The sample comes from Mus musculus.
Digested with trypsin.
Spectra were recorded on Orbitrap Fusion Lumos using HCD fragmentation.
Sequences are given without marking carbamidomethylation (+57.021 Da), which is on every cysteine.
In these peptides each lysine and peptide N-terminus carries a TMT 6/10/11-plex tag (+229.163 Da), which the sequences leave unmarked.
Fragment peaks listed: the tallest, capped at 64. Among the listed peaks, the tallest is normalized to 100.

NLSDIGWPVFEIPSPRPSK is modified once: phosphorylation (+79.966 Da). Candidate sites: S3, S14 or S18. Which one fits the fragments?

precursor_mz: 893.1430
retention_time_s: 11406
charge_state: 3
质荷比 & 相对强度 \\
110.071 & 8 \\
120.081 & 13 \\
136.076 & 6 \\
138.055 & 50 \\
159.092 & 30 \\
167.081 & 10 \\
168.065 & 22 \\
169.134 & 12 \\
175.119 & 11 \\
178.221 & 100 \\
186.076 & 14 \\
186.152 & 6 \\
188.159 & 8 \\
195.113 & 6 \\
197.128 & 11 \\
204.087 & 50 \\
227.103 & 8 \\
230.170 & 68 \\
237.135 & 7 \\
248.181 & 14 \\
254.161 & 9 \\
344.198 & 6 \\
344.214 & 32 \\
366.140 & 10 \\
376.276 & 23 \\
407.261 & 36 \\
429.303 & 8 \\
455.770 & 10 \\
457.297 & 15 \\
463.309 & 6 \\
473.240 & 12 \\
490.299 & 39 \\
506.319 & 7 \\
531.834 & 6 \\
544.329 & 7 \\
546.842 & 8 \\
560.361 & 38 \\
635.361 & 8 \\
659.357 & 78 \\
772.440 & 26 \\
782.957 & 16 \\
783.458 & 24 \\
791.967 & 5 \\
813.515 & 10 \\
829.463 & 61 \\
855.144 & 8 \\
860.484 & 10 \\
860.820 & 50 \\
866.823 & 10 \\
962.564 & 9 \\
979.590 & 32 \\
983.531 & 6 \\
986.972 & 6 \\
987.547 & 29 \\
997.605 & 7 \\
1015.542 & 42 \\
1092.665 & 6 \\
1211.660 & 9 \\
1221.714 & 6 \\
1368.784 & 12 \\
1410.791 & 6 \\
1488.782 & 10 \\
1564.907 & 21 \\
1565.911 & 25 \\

Site: S14. Peptide: NLSDIGWPVFEIPS(+79.97)PRPSK. Placement on S14 fits y5^2+ at 407.261, y3 at 560.361 and y5 at 813.515; placement on S18 does not. Take b4 at 659.357, b6 at 829.463 and b7 at 1015.542: this evidence fits S14 and not S3.

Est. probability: 0.99
Identified fragments: {"imm(F)": 120.081, "imm(W)": 159.092, "int PV-CO": 169.134, "int PV": 197.128, "tag ion": 230.170, "int PR": 254.161, "int PVF": 344.198, "b1": 344.214, "y1": 376.276, "y5^2+": 407.261, "a2": 429.303, "b2": 457.297, "y2": 463.309, "int PVFE": 473.240, "y7-H3PO4^2+": 490.299, "b3": 544.329, "y8-H3PO4^2+": 546.842, "y3": 560.361, "b4": 659.357, "b5": 772.440, "y12-H3PO4^2+": 782.957, "y12-H3PO4^2+ isotope": 783.458, "y5": 813.515, "b6": 829.463, "p-H3PO4^3+": 860.484, "y7-H3PO4": 979.590, "a7": 987.547, "b7": 1015.542, "y8-H3PO4": 1092.665, "b9": 1211.660, "y9-H3PO4": 1221.714, "y10-H3PO4": 1368.784, "y12-H3PO4": 1564.907, "y12-H3PO4 isotope": 1565.911}